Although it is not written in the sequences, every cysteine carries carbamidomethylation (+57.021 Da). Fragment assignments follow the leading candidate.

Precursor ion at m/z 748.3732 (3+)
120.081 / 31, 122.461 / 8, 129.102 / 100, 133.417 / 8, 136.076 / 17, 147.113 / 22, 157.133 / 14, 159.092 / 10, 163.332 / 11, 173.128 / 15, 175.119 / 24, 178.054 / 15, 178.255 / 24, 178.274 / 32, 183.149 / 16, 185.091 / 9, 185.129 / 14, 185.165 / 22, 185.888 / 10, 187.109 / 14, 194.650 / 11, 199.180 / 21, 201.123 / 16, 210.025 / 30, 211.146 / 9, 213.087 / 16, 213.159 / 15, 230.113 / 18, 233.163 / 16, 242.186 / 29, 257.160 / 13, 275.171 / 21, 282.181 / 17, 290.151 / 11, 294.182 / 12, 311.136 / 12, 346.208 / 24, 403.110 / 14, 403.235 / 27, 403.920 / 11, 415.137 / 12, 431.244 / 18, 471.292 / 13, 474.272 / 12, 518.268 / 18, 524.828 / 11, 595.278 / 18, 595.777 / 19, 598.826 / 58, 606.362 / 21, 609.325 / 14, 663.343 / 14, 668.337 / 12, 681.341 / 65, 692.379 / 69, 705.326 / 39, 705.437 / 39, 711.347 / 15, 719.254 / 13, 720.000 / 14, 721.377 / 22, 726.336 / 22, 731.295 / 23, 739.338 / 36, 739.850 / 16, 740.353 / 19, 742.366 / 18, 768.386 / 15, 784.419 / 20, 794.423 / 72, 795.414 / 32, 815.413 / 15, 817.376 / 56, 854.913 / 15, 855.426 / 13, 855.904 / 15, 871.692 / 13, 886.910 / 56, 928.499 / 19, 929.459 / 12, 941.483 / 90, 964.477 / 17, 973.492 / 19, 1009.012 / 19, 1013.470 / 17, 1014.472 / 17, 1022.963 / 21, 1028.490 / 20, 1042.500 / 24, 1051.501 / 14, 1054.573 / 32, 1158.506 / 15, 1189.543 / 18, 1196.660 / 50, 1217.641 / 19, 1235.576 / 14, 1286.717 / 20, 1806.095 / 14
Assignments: 147.11 (y1 +K), 294.18 (y2 +F), 431.24 (y3 +H), 518.27 (y4 +S), 681.34 (y5 +Y), 794.42 (y6 +I), 941.48 (y7 +F), 1054.57 (y8 +L), 886.91 (y14++), 242.19 (b2 +LK), 471.29 (b4 +TQ), 784.42 (b7 +PTD), 1042.50 (b9 +EE), 1189.54 (b10 +M[Oxidation]), 595.28 (b10++), 129.10 (y1-H2O), 854.91 (b14-NH3++), 742.37 (prec-H2O+++), 719.25 (int. PTDEEM[Oxidation]), 120.08 (imm(F)), 136.08 (imm(Y)), 595.78 (b10++ isotope)
Candidates:
1) LKTQPTDEEM[Oxidation]LFIYSHFK | 99%
Share of listed intensity explained: 33% | Taxon: Mus musculus | Residues the ladder does not order: L1-K2, T3-Q4, P5-D7

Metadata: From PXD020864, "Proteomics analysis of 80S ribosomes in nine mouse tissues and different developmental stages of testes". The analysed material came from Mus musculus. Sample conditions: material: kidney; time: adult; extract: 80S ribosome (monosome) proteins. Cleaved with trypsin. Mass spectrometer Orbitrap Fusion Lumos, fragmentation HCD.